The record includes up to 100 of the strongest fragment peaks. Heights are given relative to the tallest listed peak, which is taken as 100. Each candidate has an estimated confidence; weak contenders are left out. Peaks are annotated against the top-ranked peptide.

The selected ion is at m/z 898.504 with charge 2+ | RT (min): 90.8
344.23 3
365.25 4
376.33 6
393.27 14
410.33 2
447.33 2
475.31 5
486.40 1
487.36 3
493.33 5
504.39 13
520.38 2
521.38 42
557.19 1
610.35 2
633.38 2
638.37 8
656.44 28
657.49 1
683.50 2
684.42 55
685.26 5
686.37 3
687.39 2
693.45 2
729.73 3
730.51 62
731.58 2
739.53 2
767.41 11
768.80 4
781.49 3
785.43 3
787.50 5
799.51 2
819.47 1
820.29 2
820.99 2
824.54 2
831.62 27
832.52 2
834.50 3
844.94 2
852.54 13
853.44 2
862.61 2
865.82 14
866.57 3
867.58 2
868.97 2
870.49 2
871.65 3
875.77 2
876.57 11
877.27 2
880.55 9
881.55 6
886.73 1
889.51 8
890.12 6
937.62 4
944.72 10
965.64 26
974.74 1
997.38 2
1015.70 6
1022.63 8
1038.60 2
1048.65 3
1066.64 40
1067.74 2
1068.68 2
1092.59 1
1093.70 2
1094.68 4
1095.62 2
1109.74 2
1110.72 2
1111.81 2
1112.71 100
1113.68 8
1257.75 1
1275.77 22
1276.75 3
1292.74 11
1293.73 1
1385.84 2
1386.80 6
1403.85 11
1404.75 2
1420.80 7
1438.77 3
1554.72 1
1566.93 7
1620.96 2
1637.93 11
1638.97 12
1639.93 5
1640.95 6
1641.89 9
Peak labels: 1112.71: y8, 730.51: y4, 684.42: b3, 521.38: b2, 1066.64: b7, 656.44: a3, 831.62: y5, 965.64: b6, 1275.77: y9, 393.27: b1, 504.39: y2, 852.54: b5, 1292.74: b9, 1403.85: y10, 944.72: y6, 638.37: y9^2, 1113.68: y8+i, 1420.80: b10, 376.33: y1, 1386.80: y10-NH3, 1015.70: y7, 493.33: a2, 685.26: b3+i, 1094.68: y8-H2O, 365.25: a1, 937.62: a6, 781.49: b4, 487.36: y2-NH3, 1048.65: b7-H2O, 1276.75: y9+i, 834.50: b5-H2O, 824.54: a5, 1067.74: b7+i, 832.52: y5+i, 731.58: y4+i, 1404.75: y10+i, 853.44: b5+i, 1293.73: b9+i
Candidate: (tmt)-YQYPALTPEQK(tmt) (confidence 99%)
Mods: a TMT 6/10/11-plex tag on the N-terminus and a TMT 6/10/11-plex tag on K11
Molecular formula: C78[13C]8H132N16[15N]2O23
Share of listed intensity explained: 72%
Backbone bonds with an ion: 9 of 10
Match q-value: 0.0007
Source protein: Fructose-bisphosphate aldolase A (ALDOA, P04075)
Position in protein: 3-13
Organism: Homo sapiens
Specificity: one end was not made by the enzyme
Order taken from the database: P8-E9

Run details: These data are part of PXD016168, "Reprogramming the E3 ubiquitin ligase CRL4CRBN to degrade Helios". Organism(s): Homo sapiens. The sample: run type: fraction series; strain: Jurkat; material: cells; health: T-cell acute lymphoblastic leukemia cell line; time: 4 hours; tmt channels: vehicle (DMSO) x3, ALV1 1 µM, ALV2 1 µM; fraction: 15. The protease used was trypsin. Data were collected with CID fragmentation on Orbitrap Fusion Lumos. Low-resolution MS/MS; allow 0.5 m/z on fragment masses.